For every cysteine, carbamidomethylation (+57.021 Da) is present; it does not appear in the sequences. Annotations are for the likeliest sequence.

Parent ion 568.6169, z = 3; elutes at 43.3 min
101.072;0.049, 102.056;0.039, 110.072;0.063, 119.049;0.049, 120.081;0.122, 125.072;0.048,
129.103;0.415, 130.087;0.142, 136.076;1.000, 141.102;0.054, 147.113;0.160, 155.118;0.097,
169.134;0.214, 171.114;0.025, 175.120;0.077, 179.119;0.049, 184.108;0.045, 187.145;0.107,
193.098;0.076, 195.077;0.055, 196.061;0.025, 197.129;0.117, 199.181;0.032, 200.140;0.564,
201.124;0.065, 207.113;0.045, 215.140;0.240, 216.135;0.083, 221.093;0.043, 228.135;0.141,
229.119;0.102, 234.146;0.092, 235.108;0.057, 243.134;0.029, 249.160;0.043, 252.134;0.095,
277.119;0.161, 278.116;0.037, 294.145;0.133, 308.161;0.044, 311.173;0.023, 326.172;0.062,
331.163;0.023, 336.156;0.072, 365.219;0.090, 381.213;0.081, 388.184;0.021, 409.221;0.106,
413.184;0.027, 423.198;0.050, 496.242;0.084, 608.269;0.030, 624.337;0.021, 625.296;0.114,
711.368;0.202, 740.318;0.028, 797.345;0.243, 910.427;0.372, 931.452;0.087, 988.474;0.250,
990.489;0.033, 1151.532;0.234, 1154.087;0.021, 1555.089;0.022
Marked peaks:
| m/z | ion |
|---|---|
| 147.113 | y1 +K |
| 234.146 | y2 +S |
| 381.213 | y3 +F |
| 496.242 | y4 +D |
| 624.337 | y5 +K |
| 711.368 | y6 +S |
| 931.452 | y8 +GY |
| 988.474 | y9 +G |
| 1151.532 | y10 +Y |
| 311.173 | b3 +NPV |
| 129.103 | y1-18 |
| 130.087 | y1-17 |
| 216.135 | y2-18 |
| 195.077 | b2-17 |
| 294.145 | b3-17 |
| 184.108 | a2 |
| 278.116 | int(YGG) |
| 308.161 | int(PVE-18) |
| 326.172 | int(PVE) |
| 331.163 | int(SKD) |
| 102.056 | imm E |
| 120.081 | imm F |
| 136.076 | imm Y |
Candidate peptides: {"NPVEIYGGYSKDFSK": "high, 99%"}
Modifications: none | Calculated mass: 1702.8203 Da | Mass error: +5.1 ppm | Bond coverage: 10 of 14 | Measured neutral mass: 1702.829 Da | Stretches of unproven order: N1-V3, E4-I5, G8-Y9
Probable co-eluting peptide: NIIGDTDFSR (2+, m/z 569.28): y1 175.120, b2 228.135, y3 409.221, y5 625.296, y6 740.318, y7 797.345, y8 910.427

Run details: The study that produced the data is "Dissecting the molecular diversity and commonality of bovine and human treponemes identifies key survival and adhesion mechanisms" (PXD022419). The sample: material: cell pellet. Proteins were proteolysed with trypsin. Instrument | Q Exactive.